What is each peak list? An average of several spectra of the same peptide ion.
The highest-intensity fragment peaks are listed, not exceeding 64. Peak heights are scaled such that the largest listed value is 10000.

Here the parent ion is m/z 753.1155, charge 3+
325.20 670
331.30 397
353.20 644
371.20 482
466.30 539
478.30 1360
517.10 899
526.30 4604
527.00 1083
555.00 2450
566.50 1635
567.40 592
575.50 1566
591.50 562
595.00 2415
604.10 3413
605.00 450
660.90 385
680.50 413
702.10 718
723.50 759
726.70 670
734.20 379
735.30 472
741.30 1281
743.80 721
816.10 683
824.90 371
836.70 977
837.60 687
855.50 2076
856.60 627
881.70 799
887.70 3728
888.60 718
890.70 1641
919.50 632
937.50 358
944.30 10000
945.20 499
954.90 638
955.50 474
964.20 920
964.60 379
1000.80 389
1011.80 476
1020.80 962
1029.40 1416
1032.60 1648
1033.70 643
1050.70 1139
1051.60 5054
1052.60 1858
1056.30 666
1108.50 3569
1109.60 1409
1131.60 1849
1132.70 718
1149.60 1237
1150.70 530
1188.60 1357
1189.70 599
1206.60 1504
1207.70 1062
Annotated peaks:
mz,ion
331.30,y3
353.20,b4-H2O
371.20,b4
466.30,b5-H2O
478.30,y4
526.30,b10++ or y9++
555.00,y10++
566.50,b11-H2O++
575.50,b11++
591.50,y5
595.00,b12-H2O++
604.10,b12++
660.90,y12++
741.30,b7
855.50,y7
856.60,y7 M+1
887.70,y16++
890.70,b17++
919.50,b9-H2O
944.30,y17++
964.20,b18++
1000.80,y18++
1020.80,b19++
1029.40,y19++
1032.60,b10-H2O
1033.70,b10-H2O M+1
1050.70,b10
1051.60,y9
1052.60,y9 M+1
1108.50,y10
1109.60,y10 M+1
1131.60,b11-H2O
1149.60,b11
1150.70,b11 M+1
1188.60,b12-H2O
1189.70,b12-H2O M+1
1206.60,b12
Interpretation: EAGIITRPVLVGPVTYLFIAK
Reliability: 99%
Molecular formula: C108H177N25O27
Calculated mass: 2256.3246 Da
Protein match: Probable 5-methyltetrahydropteroyltriglutamate--homocysteine methyltransferase (met26, Q9UT19)
Residues: 156-176
Protein's organism: Schizosaccharomyces pombe
Order not shown by the fragments: E1-A2, T6-R7, P8-V9, P13-V14, T15-Y16, A20-K21

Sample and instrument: Source species: Schizosaccharomyces pombe. Fragmentation technique: CID. Low-resolution MS/MS; allow 0.5 m/z on fragment masses.